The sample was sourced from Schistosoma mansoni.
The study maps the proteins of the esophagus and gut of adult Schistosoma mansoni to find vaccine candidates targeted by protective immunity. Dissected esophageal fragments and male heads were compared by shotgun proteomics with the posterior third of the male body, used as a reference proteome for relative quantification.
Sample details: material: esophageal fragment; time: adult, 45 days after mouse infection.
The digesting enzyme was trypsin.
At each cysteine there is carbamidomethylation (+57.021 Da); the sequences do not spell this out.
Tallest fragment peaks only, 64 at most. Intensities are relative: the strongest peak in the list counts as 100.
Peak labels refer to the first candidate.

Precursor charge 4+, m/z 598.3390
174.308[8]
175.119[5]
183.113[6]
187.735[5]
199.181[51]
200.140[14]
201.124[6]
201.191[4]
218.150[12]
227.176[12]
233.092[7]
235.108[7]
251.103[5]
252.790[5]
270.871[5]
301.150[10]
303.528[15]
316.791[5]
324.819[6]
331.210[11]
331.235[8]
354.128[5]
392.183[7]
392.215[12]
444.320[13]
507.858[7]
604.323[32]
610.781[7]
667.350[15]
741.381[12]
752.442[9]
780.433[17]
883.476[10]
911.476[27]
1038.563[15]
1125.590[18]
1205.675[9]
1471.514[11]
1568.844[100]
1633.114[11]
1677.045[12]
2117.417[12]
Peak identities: y2 at 218.150, y3 at 331.235, y4 at 444.320, y9 at 1038.563, y10 at 1125.590, b2 at 227.176, y2-H2O at 200.140, y2-NH3 at 201.124, a2 at 199.181, internal NSV at 301.150
Best candidate: ILGPRLENIMKSYMNSVLLAK, probable, 90%
Mods: none
Elemental formula: C107H184N28O29S2
Measured neutral mass: 2389.327 Da
Order not shown by the fragments: G3-K11, Y13-V17, A20-K21